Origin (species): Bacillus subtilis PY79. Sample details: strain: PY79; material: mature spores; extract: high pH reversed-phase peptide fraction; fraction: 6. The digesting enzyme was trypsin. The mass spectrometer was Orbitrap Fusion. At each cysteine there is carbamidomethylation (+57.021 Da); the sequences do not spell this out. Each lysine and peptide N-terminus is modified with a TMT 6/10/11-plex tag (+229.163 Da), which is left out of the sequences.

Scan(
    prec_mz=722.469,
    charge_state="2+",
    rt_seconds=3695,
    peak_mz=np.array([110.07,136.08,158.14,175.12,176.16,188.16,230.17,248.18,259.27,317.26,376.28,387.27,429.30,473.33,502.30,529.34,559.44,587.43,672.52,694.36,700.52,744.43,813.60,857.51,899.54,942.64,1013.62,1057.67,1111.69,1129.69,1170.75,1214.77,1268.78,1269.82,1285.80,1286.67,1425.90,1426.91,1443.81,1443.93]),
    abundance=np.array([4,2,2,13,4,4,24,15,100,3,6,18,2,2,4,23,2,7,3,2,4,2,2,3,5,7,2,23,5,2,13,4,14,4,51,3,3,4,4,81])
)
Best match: KIIEDLVR
Assignment confidence: 99%
Runners-up: none found
Mods: only the fixed ones
Bonds covered: 7 of 7
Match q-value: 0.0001
Organism: Bacillus subtilis
Neutral mass: 1442.923 Da
Residues the ladder does not order: none
Interpreted peaks:
- y(1), 175.12
- tag ion, 230.17
- y(3), 387.27
- y(4), 502.30
- b(5) 2+, 529.34
- a(1), 559.44
- b(1), 587.43
- a(2), 672.52
- b(2), 700.52
- y(6), 744.43
- b(3), 813.60
- y(7), 857.51
- b(4), 942.64
- b(5), 1057.67
- b(6), 1170.75
- b(7), 1269.82
- parent, 1443.93